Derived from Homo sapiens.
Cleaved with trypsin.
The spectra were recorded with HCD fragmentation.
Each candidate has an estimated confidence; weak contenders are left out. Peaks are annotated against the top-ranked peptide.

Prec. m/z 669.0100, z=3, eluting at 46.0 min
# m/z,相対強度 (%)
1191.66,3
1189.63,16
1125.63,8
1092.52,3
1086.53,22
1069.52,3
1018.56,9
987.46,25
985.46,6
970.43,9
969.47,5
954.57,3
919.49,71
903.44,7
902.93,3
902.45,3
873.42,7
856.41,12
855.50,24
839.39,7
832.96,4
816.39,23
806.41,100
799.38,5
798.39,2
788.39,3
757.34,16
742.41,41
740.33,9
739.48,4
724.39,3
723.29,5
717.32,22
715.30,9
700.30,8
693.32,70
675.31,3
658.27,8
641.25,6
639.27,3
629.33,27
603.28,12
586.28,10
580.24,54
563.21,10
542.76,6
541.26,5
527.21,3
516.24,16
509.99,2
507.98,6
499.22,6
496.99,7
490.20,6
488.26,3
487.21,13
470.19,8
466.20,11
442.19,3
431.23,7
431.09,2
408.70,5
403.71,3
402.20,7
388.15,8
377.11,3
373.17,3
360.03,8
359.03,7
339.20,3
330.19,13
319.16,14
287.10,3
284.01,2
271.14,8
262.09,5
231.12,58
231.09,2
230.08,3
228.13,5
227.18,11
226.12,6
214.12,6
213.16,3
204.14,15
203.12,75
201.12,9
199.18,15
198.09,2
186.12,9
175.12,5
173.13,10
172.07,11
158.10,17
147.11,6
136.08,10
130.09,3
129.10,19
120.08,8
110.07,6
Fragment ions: 147.11 -> y1 | 204.14 -> y2 | 319.16 -> y3 | 466.20 -> y4 | 580.24 -> y5 | 693.32 -> y6 | 806.41 -> y7 | 403.71 -> y7^2 | 919.49 -> y8 | 1018.56 -> y9 | 1189.63 -> y11 | 231.12 -> b2 | 330.19 -> b3 | 431.23 -> b4 | 488.26 -> b5 | 603.28 -> b6 | 717.32 -> b7 | 816.39 -> b8 | 873.42 -> b9 | 987.46 -> b10 | 1086.53 -> b11 | 129.10 -> y1-18 | 130.09 -> y1-17 | 186.12 -> y2-18 | 402.20 -> y4-64 | 516.24 -> y5-64 | 563.21 -> y5-17 | 629.33 -> y6-64 | 675.31 -> y6-18 | 742.41 -> y7-64 | 788.39 -> y7-18 | 855.50 -> y8-64 | 1125.63 -> y11-64 | 700.30 -> b7-17 | 798.39 -> b8-18 | 970.43 -> b10-17 | 203.12 -> a2 | 172.07 -> internal GN | 173.13 -> internal VT-28 | 199.18 -> internal IL-28 | 201.12 -> internal VT | 213.16 -> internal VI | 214.12 -> internal NV | 227.18 -> internal IL | 228.13 -> internal LN | 230.08 -> internal DN | 262.09 -> internal NM[Oxidation] | 271.14 -> internal NVG | 287.10 -> internal GDN | 373.17 -> internal VTGD | 377.11 -> internal NM[Oxidation]D | 388.15 -> internal TGDN | 490.20 -> internal LNM[Oxidation]D
Peptide candidates:
1. MVVTGDNVGNVILLNM[Oxidation]DGK [0.99]
Precursor mass error: +3.1 ppm; Explained intensity: 77%; Order not fixed by the main ion series: M1-V2